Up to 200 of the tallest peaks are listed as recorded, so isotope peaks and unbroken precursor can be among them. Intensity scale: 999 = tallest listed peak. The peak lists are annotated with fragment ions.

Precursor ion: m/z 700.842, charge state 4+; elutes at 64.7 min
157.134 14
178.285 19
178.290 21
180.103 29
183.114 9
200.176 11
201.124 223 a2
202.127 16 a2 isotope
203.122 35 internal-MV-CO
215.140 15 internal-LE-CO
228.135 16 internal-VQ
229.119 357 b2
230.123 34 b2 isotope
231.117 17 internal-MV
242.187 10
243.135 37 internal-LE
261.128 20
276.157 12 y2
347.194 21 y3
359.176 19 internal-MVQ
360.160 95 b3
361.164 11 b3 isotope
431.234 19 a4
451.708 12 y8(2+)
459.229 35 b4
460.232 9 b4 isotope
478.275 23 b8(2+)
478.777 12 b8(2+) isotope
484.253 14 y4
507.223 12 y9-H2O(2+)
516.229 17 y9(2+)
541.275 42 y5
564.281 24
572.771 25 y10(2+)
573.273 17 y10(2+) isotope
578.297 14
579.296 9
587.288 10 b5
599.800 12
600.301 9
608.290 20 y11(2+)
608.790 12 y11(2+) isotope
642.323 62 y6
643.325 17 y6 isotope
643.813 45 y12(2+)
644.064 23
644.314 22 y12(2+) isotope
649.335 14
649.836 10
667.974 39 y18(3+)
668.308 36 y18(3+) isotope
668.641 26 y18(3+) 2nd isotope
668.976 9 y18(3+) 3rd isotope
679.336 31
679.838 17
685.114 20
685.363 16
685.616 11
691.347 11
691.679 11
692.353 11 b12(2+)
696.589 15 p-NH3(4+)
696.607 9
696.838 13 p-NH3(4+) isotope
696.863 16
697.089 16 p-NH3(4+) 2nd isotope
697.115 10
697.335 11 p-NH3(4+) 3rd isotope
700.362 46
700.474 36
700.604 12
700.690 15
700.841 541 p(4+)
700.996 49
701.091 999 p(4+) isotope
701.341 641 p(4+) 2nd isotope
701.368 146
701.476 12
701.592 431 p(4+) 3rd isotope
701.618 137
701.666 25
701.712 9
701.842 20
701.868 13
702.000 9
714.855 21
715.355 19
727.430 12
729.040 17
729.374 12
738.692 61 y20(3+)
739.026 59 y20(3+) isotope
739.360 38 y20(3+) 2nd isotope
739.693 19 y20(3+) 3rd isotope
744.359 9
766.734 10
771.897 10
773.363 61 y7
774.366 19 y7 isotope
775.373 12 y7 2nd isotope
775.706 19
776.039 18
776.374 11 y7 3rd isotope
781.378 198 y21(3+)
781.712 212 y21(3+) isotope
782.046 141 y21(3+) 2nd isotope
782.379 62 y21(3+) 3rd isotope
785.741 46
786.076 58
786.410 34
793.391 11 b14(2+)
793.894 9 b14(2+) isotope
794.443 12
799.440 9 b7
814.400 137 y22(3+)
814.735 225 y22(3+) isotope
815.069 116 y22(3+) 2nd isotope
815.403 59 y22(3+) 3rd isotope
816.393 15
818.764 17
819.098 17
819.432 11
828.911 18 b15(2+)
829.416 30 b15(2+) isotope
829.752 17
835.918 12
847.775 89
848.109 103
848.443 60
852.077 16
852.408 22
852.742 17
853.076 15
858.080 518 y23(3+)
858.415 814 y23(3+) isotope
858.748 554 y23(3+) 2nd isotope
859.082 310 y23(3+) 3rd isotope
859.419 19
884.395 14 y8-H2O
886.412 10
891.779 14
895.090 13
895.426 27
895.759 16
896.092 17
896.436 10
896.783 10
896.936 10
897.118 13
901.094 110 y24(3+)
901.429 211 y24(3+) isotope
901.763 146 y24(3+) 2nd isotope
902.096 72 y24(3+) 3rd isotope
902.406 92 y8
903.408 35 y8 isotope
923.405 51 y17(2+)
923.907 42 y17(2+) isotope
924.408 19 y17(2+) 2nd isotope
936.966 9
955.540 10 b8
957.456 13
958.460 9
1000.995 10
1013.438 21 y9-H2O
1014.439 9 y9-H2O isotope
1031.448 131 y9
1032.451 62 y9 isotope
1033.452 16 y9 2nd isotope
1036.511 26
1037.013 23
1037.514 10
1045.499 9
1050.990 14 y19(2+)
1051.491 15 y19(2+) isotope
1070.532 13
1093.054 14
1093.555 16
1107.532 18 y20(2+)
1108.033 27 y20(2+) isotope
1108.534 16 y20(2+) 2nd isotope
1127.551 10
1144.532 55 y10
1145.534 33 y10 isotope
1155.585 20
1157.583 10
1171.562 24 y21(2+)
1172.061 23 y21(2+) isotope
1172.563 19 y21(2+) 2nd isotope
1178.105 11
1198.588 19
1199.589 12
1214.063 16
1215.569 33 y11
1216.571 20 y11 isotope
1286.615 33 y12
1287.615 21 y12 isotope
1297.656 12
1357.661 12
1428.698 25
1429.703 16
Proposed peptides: {"VEMVQIVRPEDSMAALEEMTGHAEK": "almost certain, 99%"}
PTMs: none
Cleavages seen: 20 of 24
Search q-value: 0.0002
Protein match: Serine--tRNA ligase (serS, P0A8L3)
Residues: 290-314
Protein's organism: Escherichia coli
Neutral mass: 2799.339 Da
Order not fixed by the main ion series: P9-S12, E24-K25

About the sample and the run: The sample analysed here came from Escherichia coli. The study examines how the 30S ribosomal subunit is recruited to mRNAs by ribosomal protein bS1 and RNA polymerase, combining cryo-EM, single-molecule fluorescence and whole-cell cross-linking mass spectrometry. These runs are peptide size-exclusion fractions of one cross-linked E. coli sample enriched by RNA polymerase (RpoB) pull-down, each injected once or twice. Sample details: fraction: peptide SEC fraction 7. Proteins were proteolysed with trypsin. The fragmentation method was HCD, and the measurements were made on Orbitrap Fusion Lumos.